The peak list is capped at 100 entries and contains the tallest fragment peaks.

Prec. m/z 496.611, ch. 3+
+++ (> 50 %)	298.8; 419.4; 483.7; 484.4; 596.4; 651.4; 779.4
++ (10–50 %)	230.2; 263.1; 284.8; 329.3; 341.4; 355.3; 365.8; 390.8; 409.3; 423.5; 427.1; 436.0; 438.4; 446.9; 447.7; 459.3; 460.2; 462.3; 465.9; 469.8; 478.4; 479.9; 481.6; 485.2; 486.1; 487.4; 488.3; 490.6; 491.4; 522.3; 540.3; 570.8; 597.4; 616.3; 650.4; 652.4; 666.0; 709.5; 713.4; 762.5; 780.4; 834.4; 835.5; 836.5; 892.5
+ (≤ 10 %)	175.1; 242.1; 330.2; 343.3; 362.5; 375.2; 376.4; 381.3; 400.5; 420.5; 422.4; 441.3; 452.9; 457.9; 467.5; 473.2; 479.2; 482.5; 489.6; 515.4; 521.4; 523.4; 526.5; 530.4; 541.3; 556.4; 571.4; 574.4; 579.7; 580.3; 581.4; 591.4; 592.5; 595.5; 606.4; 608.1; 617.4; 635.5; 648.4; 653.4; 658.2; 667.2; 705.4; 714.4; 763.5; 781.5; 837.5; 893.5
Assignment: [TMT6plex]-TQHLQELFSR - secure, 99%
Intensity explained: 46%
Bond coverage: 7 of 9
Taxon: Homo sapiens
What each peak is: 175.1 -> y1; 409.3 -> y3; 522.3 -> y4; 651.4 -> y5; 779.4 -> y6; 892.5 -> y7; 446.9 -> y7 2+; 515.4 -> y8 2+; 459.3 -> b2; 596.4 -> b3; 298.8 -> b3 2+; 709.5 -> b4; 355.3 -> b4 2+; 419.4 -> b5 2+; 483.7 -> b6 2+; 540.3 -> b7 2+; 441.3 -> b2-H2O; 648.4 -> b9-H2O 2+; 490.6 -> precursor-H2O 3+; 460.2 -> b2 iso1; 523.4 -> y4 iso1; 597.4 -> b3 iso1; 652.4 -> y5 iso1; 780.4 -> y6 iso1; 893.5 -> y7 iso1

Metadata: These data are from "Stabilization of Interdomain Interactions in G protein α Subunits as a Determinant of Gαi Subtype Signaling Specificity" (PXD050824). The origin of the sample is Homo sapiens. Digestion of the proteins employed trypsin. The mass spectrometer used was Orbitrap Fusion, with CID as the fragmentation method. Fragments were measured at unit resolution, so match them within 0.5 m/z.